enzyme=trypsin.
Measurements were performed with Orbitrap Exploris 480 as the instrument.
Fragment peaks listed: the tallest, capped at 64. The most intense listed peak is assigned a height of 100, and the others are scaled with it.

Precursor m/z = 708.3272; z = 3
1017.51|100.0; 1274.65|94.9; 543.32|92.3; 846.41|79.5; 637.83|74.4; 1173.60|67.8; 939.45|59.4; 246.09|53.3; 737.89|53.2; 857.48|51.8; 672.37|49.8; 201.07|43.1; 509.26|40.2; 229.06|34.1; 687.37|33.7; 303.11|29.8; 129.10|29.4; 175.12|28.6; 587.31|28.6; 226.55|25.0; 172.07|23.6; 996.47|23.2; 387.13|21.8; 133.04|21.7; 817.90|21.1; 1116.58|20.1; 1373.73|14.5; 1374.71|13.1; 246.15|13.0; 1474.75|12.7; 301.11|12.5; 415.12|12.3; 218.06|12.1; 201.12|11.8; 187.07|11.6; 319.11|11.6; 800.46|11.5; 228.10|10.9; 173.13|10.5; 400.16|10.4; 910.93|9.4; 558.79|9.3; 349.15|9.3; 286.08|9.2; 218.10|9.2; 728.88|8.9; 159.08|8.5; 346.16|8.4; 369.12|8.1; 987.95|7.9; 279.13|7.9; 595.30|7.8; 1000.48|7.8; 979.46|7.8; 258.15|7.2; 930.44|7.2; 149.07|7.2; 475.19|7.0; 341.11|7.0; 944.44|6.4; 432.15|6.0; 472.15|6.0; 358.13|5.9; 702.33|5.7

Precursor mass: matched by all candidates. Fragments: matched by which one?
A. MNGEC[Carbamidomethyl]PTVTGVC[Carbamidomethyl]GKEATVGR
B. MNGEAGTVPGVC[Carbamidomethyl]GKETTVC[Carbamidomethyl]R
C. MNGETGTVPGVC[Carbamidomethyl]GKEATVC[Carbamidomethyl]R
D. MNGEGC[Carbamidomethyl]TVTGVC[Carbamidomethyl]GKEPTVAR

MNGEGC[Carbamidomethyl]TVTGVC[Carbamidomethyl]GKEPTVAR, labeled D. The counts of b and y ions that match are 8 for A, 8 for B, 8 for C and 25 for D.

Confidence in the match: near certain
Ions assigned: 175.12 is y1 | 246.15 is y2 | 543.32 is y5 | 672.37 is y6 | 800.46 is y7 | 857.48 is y8 | 1017.51 is y9 | 509.26 is y9++ | 1116.58 is y10 | 558.79 is y10++ | 1173.60 is y11 | 587.31 is y11++ | 1274.65 is y12 | 637.83 is y12++ | 687.37 is y13++ | 1474.75 is y14 | 737.89 is y14++ | 817.90 is y15++ | 846.41 is y16++ | 910.93 is y17++ | 939.45 is y18++ | 996.47 is y19++ | 246.09 is b2 | 303.11 is b3 | 432.15 is b4 | 1000.48 is y9-NH3 | 728.88 is y14-H2O++ | 930.44 is y18-H2O++ | 987.95 is y19-NH3++ | 229.06 is b2-NH3 | 286.08 is b3-NH3 | 415.12 is b4-NH3 | 472.15 is b5-NH3 | 218.10 is a2 | 702.33 is parent-H2O+++ | 159.08 is internal TG | 172.07 is internal NG | 173.13 is internal TV-CO | 187.07 is internal GE | 201.12 is internal TV | 218.06 is internal GC[Carbamidomethyl] | 258.15 is internal KE | 301.11 is internal NGE | 319.11 is internal GC[Carbamidomethyl]T | 346.16 is internal C[Carbamidomethyl]GK | 475.19 is internal C[Carbamidomethyl]GKE | 133.04 is imm C(cam)